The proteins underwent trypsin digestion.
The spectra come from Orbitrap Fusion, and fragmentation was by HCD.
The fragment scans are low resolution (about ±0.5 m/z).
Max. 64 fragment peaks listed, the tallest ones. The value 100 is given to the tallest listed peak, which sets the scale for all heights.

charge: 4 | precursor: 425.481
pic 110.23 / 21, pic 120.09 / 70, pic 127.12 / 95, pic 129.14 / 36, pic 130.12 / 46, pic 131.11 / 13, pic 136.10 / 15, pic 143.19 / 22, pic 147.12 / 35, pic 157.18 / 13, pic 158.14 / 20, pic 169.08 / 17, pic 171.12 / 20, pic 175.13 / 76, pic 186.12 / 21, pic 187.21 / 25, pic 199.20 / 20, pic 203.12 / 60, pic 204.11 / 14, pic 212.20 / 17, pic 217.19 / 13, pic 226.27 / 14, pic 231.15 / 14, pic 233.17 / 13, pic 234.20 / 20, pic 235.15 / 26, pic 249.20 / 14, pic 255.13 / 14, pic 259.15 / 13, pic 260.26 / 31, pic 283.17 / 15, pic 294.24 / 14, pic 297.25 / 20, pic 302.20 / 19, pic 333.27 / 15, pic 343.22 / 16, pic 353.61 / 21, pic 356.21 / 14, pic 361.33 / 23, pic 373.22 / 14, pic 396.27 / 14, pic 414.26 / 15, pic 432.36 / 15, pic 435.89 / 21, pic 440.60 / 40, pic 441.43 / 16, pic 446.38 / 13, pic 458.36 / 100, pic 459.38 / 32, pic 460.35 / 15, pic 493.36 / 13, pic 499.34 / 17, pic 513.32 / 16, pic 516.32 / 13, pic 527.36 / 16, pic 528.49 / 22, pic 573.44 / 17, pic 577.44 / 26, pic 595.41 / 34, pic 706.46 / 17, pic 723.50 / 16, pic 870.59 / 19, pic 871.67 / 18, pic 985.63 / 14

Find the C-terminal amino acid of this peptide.
Lysine, written K.

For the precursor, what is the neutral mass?
Multiplying (m/z − 1.00728) by 4 gives a neutral mass of 1697.895 Da.

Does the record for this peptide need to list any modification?
Modifications to report: none.

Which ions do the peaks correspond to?
  147.12 y1 +K
  260.26 y2 +L
  361.33 y3 +T
  458.36 y4 +P
  595.41 y5 +H
  723.50 y6 +Q
  870.59 y7 +F
  435.89 y7 2+
  528.49 y9 2+ +AN
  203.12 b2 +AM
  302.20 b3 +V
  373.22 b4 +A
  129.14 y1-H2O
  130.12 y1-NH3
  577.44 y5-H2O
  706.46 y6-NH3
  513.32 b6-H2O
  175.13 a2
  110.23 imm. H
  120.09 imm. F
  459.38 y4 M+1

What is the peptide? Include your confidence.
1. AMVAGTLANFQHPTLK	high

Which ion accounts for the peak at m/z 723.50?
For m/z 723.50, the assignment is y6: the last 6 residues (QHPTLK), charge 1+.